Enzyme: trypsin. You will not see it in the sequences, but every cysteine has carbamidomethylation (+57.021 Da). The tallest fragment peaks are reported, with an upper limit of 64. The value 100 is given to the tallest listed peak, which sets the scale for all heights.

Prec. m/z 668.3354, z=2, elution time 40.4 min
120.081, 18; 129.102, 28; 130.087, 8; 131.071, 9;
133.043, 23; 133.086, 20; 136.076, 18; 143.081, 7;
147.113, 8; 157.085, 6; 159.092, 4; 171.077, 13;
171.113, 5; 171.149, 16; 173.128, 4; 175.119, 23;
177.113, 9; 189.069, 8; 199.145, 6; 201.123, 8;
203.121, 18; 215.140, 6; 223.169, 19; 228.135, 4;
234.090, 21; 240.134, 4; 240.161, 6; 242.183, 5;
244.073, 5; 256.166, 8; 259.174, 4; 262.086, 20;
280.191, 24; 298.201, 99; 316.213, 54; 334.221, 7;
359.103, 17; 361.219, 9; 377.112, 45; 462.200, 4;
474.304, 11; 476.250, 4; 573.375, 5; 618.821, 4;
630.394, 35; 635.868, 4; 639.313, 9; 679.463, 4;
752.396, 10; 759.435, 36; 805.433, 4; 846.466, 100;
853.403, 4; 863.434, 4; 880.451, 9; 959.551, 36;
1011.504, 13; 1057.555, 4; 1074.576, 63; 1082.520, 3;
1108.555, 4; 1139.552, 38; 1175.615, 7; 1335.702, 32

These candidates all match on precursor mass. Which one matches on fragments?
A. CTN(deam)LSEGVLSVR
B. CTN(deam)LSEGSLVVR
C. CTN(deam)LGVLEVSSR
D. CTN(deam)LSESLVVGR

CTN(deam)LSEGVLSVR, listed as A.

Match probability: 99%
Interpreted peaks: 846.466 -> y(8); 1074.576 -> y(10); 377.112 -> b(3); 959.551 -> y(9); 759.435 -> y(7); 630.394 -> y(6); 133.043 -> a(1); 175.119 -> y(1); 234.090 -> a(2); 262.086 -> b(2); 359.103 -> b(3)-18; 474.304 -> y(4); 361.219 -> y(3); 201.123 -> internal LS; 1175.615 -> y(11); 244.073 -> b(2)-18; 573.375 -> y(5); 1057.555 -> y(10)-17; 173.128 -> internal LS-28